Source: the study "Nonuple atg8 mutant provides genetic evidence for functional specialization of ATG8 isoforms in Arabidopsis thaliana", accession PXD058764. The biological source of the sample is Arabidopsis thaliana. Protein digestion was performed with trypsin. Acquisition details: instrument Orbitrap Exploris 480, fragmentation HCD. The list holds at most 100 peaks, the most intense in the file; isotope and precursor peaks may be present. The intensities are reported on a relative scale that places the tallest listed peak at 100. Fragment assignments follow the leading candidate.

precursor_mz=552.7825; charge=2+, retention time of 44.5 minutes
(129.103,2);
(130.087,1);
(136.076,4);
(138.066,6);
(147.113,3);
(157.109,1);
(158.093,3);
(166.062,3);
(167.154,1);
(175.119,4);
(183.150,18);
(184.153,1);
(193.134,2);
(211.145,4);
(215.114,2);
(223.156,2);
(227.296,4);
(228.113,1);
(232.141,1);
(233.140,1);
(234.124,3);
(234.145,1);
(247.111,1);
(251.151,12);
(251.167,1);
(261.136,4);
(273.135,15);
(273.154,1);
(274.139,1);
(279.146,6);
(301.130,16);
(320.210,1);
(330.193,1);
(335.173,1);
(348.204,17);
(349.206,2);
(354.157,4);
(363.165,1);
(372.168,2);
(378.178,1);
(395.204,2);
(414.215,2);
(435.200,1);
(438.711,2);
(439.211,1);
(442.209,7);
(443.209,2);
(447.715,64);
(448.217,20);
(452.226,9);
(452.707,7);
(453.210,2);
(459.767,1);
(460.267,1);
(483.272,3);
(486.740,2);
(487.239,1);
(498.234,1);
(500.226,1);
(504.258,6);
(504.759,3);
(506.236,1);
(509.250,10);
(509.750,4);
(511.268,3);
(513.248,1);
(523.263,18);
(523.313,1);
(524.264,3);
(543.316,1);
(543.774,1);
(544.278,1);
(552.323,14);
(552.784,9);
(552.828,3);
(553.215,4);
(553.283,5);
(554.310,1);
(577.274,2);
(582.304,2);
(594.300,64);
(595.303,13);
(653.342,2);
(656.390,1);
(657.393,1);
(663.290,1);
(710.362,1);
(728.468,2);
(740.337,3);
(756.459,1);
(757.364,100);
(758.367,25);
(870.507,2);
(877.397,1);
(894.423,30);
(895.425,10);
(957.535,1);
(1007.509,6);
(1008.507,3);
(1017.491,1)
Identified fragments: y1 175.119; y2 232.141; y3 395.204; y4 452.226; y5 523.263; y6 594.300; y7 757.364; y8 894.423; y8 2+ 447.715; y9 1007.509; y9 2+ 504.258; b2 211.145; b3 348.204; b4 511.268; b5 582.304; b6 653.342; b7 710.362; y1-H2O 157.109; y1-NH3 158.093; y2-NH3 215.114; y3-NH3 378.178; y4-NH3 435.200; y5-NH3 506.236; y6-NH3 577.274; y7-NH3 740.337; y8-NH3 877.397; b2-H2O 193.134; b3-H2O 330.193; a2 183.150; a3 320.210; a4 483.272; a5 554.310; p-H2O 2+ 543.774; p 2+ 552.784; int(LH-CO) 223.156; int(LH) 251.151; int(HY-CO) 273.135; int(HY) 301.130; int(YAAG) 363.165; int(HYA) 372.168; int(LHY) 414.215; Imm-Y 136.076; a2 13C 184.153; int(HY-CO) 13C 274.139; b3 13C 349.206; y8 2+ 13C 448.217; y9 2+ 13C 504.759; y5 13C 524.264; p-H2O 2+ 13C 544.278; p 2+ 13C 553.283; y6 13C 595.303; y7 13C 758.367; y8 13C 895.425; y9 13C 1008.507
Peptide matches:
* PLHYAAGYGR | 0.99
Chemical formula: C51H73N15O13
Monoisotopic mass: 1103.5512 Da
Error: -0.7 ppm
Matched intensity: 82%
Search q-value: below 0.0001
Measured neutral mass: 1103.550 Da
Order not shown by the fragments: none